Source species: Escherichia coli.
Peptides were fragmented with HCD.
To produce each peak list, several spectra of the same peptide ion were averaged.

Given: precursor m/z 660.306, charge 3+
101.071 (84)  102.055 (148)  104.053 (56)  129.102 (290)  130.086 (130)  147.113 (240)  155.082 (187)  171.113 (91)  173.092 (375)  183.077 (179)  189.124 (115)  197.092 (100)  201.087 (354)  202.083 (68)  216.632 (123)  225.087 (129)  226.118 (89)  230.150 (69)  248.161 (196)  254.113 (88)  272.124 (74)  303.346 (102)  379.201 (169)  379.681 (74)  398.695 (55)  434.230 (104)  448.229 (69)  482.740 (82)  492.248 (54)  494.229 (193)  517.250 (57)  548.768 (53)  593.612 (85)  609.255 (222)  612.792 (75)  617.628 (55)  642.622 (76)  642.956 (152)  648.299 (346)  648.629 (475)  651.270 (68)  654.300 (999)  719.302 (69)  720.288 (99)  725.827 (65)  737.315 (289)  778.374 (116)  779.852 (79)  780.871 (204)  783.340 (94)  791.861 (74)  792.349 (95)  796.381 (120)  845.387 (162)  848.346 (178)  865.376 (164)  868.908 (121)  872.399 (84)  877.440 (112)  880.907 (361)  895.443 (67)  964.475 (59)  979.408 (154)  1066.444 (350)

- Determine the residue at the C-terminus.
  K (lysine).

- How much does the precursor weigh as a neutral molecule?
  By the relation M = (m/z − 1.00728) × 3, M is 1977.896 Da.

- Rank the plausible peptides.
  EAAEKDK[Acetyl]VSNQQDDMTK
Confidence: highly likely, 85%
Other contenders: EAAEK[Acetyl]DKVSNQQDDMTK [less likely, 15%]
Same sequence; the site is what is uncertain.

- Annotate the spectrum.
  147.113 is y1 | 248.161 is y2 | 379.201 is y3 | 494.229 is y4 | 609.255 is y5 | 737.315 is y6 | 865.376 is y7 | 979.408 is y8 | 1066.444 is y9 | 725.827 is y12(2+) | 593.612 is y15(3+) | 201.087 is b2 | 272.124 is b3 | 129.102 is y1-18 | 130.086 is y1-17 | 230.150 is y2-18 | 719.302 is y6-18 | 720.288 is y6-17 | 848.346 is y7-17 | 780.871 is y13-18(2+) | 845.387 is y14-18(2+) | 880.907 is y15-18(2+) | 183.077 is b2-18 | 254.113 is b3-18 | 796.381 is b7-18 | 398.695 is b7-18(2+) | 895.443 is b8-18 | 448.229 is b8-18(2+) | 548.768 is b10-18(2+) | 612.792 is b11-18(2+) | 791.861 is b14-18(2+) | 792.349 is b14-17(2+) | 102.055 is a1 | 173.092 is a2 | 654.300 is p-18(3+) | 202.083 is internal SN | 101.071 is Imm-Q | 104.053 is Imm-M